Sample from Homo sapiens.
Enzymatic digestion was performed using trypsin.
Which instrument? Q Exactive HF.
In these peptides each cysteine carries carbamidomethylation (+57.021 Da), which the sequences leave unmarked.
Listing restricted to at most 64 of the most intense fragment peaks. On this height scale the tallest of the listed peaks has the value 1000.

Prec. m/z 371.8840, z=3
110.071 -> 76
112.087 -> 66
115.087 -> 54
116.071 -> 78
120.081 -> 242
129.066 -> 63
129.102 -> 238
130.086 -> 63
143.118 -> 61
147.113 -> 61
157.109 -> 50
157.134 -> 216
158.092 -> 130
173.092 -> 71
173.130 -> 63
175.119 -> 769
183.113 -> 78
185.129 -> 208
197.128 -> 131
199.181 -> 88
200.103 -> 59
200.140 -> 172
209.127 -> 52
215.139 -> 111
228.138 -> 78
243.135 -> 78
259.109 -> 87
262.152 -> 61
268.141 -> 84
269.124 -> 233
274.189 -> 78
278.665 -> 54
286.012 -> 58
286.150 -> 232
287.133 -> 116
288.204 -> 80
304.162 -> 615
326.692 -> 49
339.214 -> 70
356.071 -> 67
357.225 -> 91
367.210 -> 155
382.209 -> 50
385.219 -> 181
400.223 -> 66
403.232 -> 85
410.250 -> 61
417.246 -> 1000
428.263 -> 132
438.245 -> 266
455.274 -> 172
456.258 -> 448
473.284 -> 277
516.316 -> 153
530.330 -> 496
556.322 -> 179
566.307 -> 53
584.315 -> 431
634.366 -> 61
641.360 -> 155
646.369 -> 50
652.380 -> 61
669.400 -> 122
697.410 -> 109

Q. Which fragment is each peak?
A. y3 417.246; y1 175.119; y2 304.162; y4 530.330; b4 456.258; b5 584.315; b4-H2O 438.245; b2-NH3 269.124; b2 286.150; b3 385.219; a5 556.322; int. RVAQ 455.274; b3-H2O 367.210; y5-NH3 641.360; a4 428.263; y1-NH3 158.092; y2-NH3 287.133; int. LE-CO 215.139; a3 357.225; b2-H2O 268.141; int. LE 243.135; R-NH3 immonium 112.087; y3-NH3 400.223; int. AQ 200.103; b5-H2O 566.307; y3^2 209.127; y1-H2O 157.109

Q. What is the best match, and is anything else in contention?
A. ERVAQLLER
ID confidence: 99%

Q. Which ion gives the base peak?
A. The peak at m/z 417.246 is y3: the last 3 residues (LER), charge 1+.

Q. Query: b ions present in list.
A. b2, b3, b4 and b5.